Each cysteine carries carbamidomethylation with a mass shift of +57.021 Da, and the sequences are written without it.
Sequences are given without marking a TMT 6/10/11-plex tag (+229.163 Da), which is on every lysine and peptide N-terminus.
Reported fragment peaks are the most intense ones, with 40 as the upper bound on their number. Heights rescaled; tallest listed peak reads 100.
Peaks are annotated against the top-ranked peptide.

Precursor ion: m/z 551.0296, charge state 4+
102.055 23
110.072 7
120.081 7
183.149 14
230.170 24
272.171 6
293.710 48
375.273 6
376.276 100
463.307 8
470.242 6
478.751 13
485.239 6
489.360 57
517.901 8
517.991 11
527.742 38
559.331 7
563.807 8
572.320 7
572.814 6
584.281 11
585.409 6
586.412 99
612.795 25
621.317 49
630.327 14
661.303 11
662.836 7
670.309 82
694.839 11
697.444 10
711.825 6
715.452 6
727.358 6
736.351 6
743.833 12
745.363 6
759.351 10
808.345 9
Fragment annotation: 376.276: y1 +K, 489.360: y2 +L, 586.412: y3 +P, 293.710: y3 2+, 715.452: y4 +E, 559.331: b3 +TLD, 527.742: b7 2+, 584.281: b8 2+ +L, 612.795: b9 2+ +G, 670.309: b10 2+ +D, 743.833: b11 2+ +M[Oxidation], 808.345: b12 2+ +E, 697.444: y4-H2O, 478.751: b7-H3PO4 2+, 563.807: b9-H3PO4 2+, 621.317: b10-H3PO4 2+, 661.303: b10-H2O 2+, 694.839: b11-H3PO4 2+, 102.055: imm(E), 230.170: intact tag
ID: TLDRS[Phospho]GDLGDM[Oxidation]EPLK
Est. probability: 0.65
Next best: T[Phospho]LDRSGDLGDM[Oxidation]EPLK (0.35)
The fragments leave the site open.
From protein: Catenin delta-1 (Ctnnd1, P30999); Observed mass: 2200.089 Da

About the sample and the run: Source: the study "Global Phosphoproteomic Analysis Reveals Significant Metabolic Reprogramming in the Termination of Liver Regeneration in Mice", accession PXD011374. Sample: Mus musculus. Liver lysed in 8 M urea, reduced, alkylated and trypsin-digested. Peptides TMT-labelled and pooled, fractionated by high-pH reverse-phase HPLC into 12 fractions, IMAC phosphopeptide enrichment, then LC-MS/MS on a Q Exactive Plus. Conditions of this sample: material: liver; extract: phosphopeptides (IMAC enrichment). Digestion was done with trypsin. Instrument = Q Exactive Plus; fragmentation = HCD.